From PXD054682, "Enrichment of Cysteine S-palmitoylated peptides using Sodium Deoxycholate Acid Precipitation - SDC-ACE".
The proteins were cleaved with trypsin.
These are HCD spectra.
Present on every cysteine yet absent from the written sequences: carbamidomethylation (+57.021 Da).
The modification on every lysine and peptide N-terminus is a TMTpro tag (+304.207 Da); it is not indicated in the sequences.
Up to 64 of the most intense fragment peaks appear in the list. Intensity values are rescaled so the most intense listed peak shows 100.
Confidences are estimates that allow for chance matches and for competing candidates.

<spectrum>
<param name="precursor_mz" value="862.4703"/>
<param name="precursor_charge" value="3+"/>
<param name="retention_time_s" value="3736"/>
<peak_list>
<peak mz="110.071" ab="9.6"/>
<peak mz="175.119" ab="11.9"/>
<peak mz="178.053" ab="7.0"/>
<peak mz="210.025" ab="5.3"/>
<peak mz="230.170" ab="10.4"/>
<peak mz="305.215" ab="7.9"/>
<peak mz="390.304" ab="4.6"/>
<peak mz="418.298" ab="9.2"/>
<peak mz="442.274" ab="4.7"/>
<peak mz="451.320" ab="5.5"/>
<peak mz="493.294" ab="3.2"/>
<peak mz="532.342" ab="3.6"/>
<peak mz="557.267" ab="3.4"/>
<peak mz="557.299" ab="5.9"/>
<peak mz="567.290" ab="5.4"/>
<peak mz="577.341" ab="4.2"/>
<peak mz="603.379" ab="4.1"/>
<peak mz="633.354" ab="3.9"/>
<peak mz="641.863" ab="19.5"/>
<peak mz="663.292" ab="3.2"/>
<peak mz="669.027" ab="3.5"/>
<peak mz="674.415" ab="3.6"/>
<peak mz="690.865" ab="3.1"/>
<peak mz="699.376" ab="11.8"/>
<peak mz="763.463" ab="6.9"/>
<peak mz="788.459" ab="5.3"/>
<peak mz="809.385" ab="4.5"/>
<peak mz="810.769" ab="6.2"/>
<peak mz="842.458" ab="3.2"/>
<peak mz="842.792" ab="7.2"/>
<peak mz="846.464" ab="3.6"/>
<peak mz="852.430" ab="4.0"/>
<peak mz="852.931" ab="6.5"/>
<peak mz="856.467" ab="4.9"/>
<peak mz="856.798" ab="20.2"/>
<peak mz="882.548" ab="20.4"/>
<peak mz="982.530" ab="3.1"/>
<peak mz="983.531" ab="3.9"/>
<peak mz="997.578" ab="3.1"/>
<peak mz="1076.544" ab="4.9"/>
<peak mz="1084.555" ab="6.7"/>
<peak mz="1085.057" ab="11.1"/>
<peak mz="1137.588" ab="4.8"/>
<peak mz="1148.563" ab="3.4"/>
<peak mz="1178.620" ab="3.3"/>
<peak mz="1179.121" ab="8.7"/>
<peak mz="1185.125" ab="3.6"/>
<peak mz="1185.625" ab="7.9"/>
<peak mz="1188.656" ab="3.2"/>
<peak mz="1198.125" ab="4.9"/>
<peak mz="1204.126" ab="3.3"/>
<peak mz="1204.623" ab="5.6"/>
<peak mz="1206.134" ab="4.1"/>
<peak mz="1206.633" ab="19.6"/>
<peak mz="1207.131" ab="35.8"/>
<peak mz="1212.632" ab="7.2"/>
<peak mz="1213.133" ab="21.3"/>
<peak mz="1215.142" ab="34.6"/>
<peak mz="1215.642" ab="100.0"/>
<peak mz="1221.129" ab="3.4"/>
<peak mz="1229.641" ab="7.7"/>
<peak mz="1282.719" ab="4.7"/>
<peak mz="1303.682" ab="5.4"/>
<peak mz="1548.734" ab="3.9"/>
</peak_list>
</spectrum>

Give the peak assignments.
175.119 is y1 +R; 882.548 is y5; 997.578 is y6 +D; 577.341 is y7^2 +R; 1282.719 is y8 +E; 641.863 is y8^2; 699.376 is y9^2 +D; 1084.555 is y17^2; 418.298 is b1 +I; 532.342 is b2 +N; 603.379 is b3 +A; 674.415 is b4 +A; 788.459 is b5 +N; 1188.656 is b9; 1303.682 is b10 +D; 852.430 is b13^2 +ERD; 1206.134 is b17^2; 633.354 is y8-NH3^2; 690.865 is y9-NH3^2; 390.304 is a1; 856.467 is precursor-H2O^3; 856.798 is precursor-NH3^3; 305.215 is intact tag; 852.931 is b13^2+i; 1085.057 is y17^2+i

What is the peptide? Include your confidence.
1. INAANIATDDERDKFAGR - 0.99

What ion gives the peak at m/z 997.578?
Assignment for m/z 997.578: y6, i.e. the last 6 residues (DKFAGR), charge 1+.